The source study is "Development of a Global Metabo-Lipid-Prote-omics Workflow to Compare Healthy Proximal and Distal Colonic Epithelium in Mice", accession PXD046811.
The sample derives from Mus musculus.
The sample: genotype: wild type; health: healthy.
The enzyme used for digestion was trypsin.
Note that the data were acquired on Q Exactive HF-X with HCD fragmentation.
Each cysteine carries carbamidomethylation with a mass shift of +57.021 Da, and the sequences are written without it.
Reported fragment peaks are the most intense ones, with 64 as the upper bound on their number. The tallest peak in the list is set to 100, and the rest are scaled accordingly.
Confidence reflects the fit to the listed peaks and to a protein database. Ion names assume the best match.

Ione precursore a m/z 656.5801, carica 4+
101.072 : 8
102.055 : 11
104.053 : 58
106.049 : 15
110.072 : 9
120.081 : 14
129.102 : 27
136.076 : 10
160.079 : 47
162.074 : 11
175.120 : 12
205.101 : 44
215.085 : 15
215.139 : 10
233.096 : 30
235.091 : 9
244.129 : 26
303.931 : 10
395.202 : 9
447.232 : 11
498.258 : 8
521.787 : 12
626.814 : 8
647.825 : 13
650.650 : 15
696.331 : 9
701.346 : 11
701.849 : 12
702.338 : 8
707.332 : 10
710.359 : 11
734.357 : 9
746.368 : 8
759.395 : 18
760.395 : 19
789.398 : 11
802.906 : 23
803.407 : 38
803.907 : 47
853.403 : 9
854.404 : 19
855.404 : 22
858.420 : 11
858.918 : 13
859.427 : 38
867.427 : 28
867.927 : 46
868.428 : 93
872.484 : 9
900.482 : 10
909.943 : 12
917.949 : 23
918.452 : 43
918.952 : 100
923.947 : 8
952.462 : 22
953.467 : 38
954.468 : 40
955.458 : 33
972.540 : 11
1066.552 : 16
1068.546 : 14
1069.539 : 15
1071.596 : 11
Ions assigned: nothing assigned
ID: no peptide assigned
Precursor neutral mass: 2622.291 Da